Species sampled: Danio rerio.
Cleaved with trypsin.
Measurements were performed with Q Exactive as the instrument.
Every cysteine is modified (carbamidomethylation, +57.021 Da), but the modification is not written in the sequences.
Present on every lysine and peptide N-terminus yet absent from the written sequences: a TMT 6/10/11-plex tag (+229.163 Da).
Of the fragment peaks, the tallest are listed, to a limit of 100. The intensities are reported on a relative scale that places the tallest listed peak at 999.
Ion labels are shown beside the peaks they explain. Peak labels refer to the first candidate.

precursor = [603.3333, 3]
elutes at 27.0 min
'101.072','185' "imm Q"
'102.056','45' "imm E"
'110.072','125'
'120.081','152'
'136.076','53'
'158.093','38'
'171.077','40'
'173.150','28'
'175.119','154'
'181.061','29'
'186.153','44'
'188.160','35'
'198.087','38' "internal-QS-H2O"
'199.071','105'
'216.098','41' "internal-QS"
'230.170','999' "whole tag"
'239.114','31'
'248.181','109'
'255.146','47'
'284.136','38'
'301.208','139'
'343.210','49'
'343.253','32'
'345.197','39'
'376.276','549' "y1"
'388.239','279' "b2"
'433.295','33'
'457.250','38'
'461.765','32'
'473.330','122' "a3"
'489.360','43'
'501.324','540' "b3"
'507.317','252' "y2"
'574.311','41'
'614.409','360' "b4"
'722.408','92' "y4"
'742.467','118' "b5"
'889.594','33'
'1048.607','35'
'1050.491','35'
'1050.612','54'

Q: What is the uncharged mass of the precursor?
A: 1806.978 Da = 3 × (m/z − 1.00728).

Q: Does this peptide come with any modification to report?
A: No modifications to list.

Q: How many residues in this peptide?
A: The peptide has 12 residues.

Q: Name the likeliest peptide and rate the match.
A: SALLQQSESQMK [0.98]

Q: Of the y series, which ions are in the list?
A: y1, y2 and y4.

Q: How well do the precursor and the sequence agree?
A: The computed m/z is 603.3378; the error is therefore -7.4 ppm.

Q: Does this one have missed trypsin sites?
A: Missed sites: 0.

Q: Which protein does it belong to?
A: Moesin a (msna, Q66I42), residues 401 to 412.